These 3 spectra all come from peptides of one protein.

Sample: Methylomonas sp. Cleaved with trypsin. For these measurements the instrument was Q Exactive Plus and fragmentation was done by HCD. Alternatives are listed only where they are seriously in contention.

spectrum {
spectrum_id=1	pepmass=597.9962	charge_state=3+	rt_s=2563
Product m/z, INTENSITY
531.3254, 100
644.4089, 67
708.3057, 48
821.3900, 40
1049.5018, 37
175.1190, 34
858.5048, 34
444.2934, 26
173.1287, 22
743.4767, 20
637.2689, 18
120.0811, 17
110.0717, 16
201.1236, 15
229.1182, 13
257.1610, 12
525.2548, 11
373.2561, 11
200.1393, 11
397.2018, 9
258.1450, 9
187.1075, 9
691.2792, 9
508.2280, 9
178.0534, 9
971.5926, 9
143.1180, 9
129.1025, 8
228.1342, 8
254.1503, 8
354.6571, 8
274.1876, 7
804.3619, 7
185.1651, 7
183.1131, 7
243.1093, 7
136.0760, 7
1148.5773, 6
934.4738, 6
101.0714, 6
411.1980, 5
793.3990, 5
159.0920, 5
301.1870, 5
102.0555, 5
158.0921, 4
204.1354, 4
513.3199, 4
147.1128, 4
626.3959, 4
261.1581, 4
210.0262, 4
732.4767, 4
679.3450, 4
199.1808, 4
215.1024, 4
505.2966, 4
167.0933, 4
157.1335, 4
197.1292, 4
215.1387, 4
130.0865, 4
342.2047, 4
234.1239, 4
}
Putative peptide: NQQHEAILDVLSAVVR
Conf.: 99%
Ions assigned:
- imm(Q), 101.0714
- imm(E), 102.0555
- imm(H), 110.0717
- y1-NH3, 158.0921
- internal LS-CO, 173.1287
- y1, 175.1190
- internal LS-H2O, 183.1131
- internal DV-CO, 187.1075
- internal LS, 201.1236
- internal DV, 215.1024
- internal LD, 229.1182
- b2, 243.1093
- y2-NH3, 257.1610
- internal SAV, 258.1450
- y2, 274.1876
- internal ILD, 342.2047
- b6^2+, 354.6571
- y3, 373.2561
- b7^2+, 411.1980
- y4, 444.2934
- b4, 508.2280
- y5-H2O, 513.3199
- b9^2+, 525.2548
- y5, 531.3254
- y6-H2O, 626.3959
- b5, 637.2689
- y6, 644.4089
- b6-NH3, 691.2792
- b6, 708.3057
- y7, 743.4767
- a7, 793.3990
- b7-NH3, 804.3619
- b7, 821.3900
- y8, 858.5048
- b8, 934.4738
- y9, 971.5926
- b9, 1049.5018
- b10, 1148.5773

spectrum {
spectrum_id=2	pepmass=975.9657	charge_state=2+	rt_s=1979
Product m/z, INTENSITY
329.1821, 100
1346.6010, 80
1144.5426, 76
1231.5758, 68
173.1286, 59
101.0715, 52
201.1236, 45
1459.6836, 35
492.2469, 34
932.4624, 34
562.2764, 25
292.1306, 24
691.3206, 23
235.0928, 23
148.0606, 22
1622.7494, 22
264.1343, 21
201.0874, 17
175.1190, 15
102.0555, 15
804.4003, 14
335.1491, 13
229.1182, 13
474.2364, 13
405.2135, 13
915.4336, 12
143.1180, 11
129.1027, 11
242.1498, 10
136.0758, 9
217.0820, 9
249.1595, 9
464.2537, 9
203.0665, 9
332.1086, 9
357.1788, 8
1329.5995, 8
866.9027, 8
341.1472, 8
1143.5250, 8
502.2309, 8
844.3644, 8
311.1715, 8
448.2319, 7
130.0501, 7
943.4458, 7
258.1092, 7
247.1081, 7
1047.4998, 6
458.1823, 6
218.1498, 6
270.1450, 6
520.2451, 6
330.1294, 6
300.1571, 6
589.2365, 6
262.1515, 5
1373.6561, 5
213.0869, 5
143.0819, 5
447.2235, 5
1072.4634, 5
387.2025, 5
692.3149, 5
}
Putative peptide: SIQYIDSPDQIENLC(+57.02)R
Conf.: 99%
Ions assigned:
- imm(Q), 101.0715
- imm(E), 102.0555
- imm(Y), 136.0758
- a2, 173.1286
- y1, 175.1190
- b2, 201.1236
- internal DS, 203.0665
- internal PD, 213.0869
- internal ID, 229.1182
- internal IQ, 242.1498
- internal QY-CO, 264.1343
- internal QY, 292.1306
- b3-H2O, 311.1715
- b3, 329.1821
- y2, 335.1491
- internal PDQ, 341.1472
- internal DQI, 357.1788
- internal IQY, 405.2135
- y3, 448.2319
- a4, 464.2537
- b4-H2O, 474.2364
- b4, 492.2469
- y4, 562.2764
- y5, 691.3206
- y6, 804.4003
- y14-H2O^2+, 866.9027
- y7-NH3, 915.4336
- y7, 932.4624
- y9, 1144.5426
- y10, 1231.5758
- y11, 1346.6010
- y12, 1459.6836
- y13, 1622.7494

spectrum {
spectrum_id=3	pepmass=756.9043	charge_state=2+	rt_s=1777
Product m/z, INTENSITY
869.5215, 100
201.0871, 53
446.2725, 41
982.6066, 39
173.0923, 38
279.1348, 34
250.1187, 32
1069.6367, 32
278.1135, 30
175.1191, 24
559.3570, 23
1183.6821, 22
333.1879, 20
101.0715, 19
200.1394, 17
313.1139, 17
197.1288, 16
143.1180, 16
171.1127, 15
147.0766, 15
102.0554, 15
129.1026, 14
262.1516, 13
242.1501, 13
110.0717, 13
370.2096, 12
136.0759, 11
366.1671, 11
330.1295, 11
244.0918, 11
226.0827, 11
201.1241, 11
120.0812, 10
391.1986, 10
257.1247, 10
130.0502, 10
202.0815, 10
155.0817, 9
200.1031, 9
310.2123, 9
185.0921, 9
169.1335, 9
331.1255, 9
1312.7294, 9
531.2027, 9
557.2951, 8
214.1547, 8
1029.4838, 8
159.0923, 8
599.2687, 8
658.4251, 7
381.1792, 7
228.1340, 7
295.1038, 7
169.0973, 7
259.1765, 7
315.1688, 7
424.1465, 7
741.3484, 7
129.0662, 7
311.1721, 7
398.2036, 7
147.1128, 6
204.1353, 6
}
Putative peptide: AEENSLNPVILASR
Conf.: 99%
Ions assigned:
- imm(E), 102.0554
- internal PV-CO, 169.1335
- a2, 173.0923
- y1, 175.1191
- internal PV, 197.1288
- internal LN-CO, 200.1394
- b2, 201.0871
- internal SL, 201.1241
- internal NS, 202.0815
- internal EN-H2O, 226.0827
- internal LN, 228.1340
- internal EN, 244.0918
- y2, 262.1516
- internal PVI, 310.2123
- internal NPV, 311.1721
- internal ENS-H2O, 313.1139
- internal NSL, 315.1688
- b3, 330.1295
- internal ENS, 331.1255
- y3, 333.1879
- y4, 446.2725
- b5, 531.2027
- y5, 559.3570
- y6, 658.4251
- y8, 869.5215
- y9, 982.6066
- y10, 1069.6367
- y11, 1183.6821
- y12, 1312.7294

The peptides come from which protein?
Ribonuclease D (rnd, A0AA91I6L5, Methylomonas koyamae).

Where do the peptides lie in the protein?
SIQYIDSPDQIENLCR (2-17), NQQHEAILDVLSAVVR (301-316), AEENSLNPVILASR (319-332).

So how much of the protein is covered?
Of 382 residues, they cover 46 (12%).